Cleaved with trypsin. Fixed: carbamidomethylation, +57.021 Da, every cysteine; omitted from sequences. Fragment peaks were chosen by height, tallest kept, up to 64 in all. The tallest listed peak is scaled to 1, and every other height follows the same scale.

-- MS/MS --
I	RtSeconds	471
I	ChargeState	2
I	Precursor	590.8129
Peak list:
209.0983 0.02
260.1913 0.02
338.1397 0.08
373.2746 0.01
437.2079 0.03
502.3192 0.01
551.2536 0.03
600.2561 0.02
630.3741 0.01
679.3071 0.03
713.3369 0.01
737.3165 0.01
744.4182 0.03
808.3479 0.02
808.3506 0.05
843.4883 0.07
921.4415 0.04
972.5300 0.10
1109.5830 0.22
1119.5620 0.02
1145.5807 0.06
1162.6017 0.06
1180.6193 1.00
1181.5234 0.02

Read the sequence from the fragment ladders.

For precursor m/z 590.8129 and charge 2+: neutral mass 1179.611 Da.

y series, reading in from the C-terminus, initial value water plus a proton (19.018):
y2 260.1913: +241.1735 = a gap that may be K + L/I (this step gives no order)
y3 373.2746: +113.0833 = L/I
y4 502.3192: +129.0446 = E
y5 630.3741: +128.0549 = Q
y6 744.4182: +114.0441 = N
y7 843.4883: +99.0701 = V
y8 972.5300: +129.0417 = E
y9 1109.5830: +137.0530 = H
Delta mass, final y ion to intact peptide (MH+): 71.04 = A

b ladder (N-terminus first), start = proton (1.007):
b2 209.0983: +208.0910 = a gap that may be A + H (this step gives no order)
b3 338.1397: +129.0414 = E
b4 437.2079: +99.0682 = V
b5 551.2536: +114.0457 = N
b6 679.3071: +128.0535 = Q
b7 808.3506: +129.0435 = E
b8 921.4415: +113.0909 = L/I
Last b ion to MH+ minus water: 241.17 = a gap that may be K + L/I (this step gives no order)

Partial sequence: AHEVNQEL[241.1735]. Read L as L or I.

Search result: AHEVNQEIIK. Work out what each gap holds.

IK weighs 241.179, for the gap of 241.1735.
Whole peptide: calculated 1179.625 Da, measured 1179.611.

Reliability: very high, 99%
Marked peaks: b2 = 209.0983, y2 = 260.1913, b3 = 338.1397, y3 = 373.2746, b4 = 437.2079, y4 = 502.3192, b5 = 551.2536, y5 = 630.3741, b6 = 679.3071, y6 = 744.4182, b7 = 808.3506, y7 = 843.4883, b8 = 921.4415, y8 = 972.5300, y9 = 1109.5830, precursor = 1180.6193